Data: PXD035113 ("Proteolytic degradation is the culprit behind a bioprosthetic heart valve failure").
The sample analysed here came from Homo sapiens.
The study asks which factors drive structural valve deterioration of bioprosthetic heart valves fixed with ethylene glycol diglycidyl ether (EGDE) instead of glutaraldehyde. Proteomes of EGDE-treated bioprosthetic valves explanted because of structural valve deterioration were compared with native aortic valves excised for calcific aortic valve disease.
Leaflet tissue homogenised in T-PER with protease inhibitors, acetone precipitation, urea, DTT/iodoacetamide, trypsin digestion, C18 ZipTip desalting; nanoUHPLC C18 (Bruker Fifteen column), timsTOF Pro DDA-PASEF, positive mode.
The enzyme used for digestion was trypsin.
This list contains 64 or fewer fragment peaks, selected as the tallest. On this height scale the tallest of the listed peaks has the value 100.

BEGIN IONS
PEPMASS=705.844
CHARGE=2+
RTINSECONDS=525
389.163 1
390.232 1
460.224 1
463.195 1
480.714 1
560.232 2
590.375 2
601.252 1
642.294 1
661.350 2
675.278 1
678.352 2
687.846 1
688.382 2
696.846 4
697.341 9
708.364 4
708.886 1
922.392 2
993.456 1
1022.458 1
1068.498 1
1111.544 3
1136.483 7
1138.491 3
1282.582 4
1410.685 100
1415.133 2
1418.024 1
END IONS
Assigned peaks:
y3 +DKK 390.232
b8 922.392
b10 +VD 1136.483
y8-NH3++ 460.224
b10-NH3++ 560.232
p-H2O++ 696.846
p-NH3++ 697.341
p 1410.685
Candidate sequences:
1. GRC(+57.02)TEGFNVDKK | 0.90
PTMs: carbamidomethylation on C3
Chemical formula: C58H95N19O20S
Calculated mass: 1409.6721 Da
Matched intensity: 78%
Backbone bonds with an ion: 3 of 11
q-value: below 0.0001
Observed mass: 1409.673 Da
Stretches of unproven order: G1-N8